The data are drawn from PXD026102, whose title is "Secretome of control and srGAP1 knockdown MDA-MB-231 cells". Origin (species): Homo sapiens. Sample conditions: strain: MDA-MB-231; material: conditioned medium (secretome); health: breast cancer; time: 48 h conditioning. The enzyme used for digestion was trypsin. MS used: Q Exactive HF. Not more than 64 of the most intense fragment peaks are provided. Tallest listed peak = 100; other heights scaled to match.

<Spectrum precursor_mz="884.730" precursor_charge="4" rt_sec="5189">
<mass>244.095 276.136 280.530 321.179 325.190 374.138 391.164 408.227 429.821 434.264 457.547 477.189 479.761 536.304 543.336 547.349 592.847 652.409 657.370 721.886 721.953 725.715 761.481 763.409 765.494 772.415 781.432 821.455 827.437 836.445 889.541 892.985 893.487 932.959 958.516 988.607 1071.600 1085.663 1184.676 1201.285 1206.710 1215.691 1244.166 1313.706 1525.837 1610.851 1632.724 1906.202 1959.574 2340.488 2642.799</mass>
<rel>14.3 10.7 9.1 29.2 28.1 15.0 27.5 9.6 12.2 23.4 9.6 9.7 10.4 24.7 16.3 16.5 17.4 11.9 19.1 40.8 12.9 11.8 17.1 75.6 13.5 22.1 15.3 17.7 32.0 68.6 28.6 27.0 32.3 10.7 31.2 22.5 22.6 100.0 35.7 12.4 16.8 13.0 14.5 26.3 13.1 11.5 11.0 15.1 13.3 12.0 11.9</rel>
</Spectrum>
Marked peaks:
321.179  y3
434.264  y4
547.349  y5
761.481  y7
889.541  y8
988.607  y9
1085.663  y10
543.336  y10^2
821.455  b8
958.516  b9
479.761  b9^2
1071.600  b10
536.304  b10^2
1184.676  b11
592.847  b11^2
657.370  b12^2
721.886  b13^2
772.415  b14^2
836.445  b15^2
892.985  b16^2
725.715  b19^3
763.409  b14-H2O^2
827.437  b15-H2O^2
244.095  int QD
276.136  int FQ
325.190  int PVQ
391.164  int FQD
652.409  int PVQTLL
893.487  b16^2 isotope
Match: AISLEHAVHIIEETQLFQDFEPVQTLLLSSK (prob. 99%)
Modifications: none; Chemical formula: C161H255N39O50; Share of listed intensity explained: 74%; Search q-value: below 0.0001; Source protein: Semaphorin-4D (SEMA4D, Q92854); Neutral mass: 3534.891 Da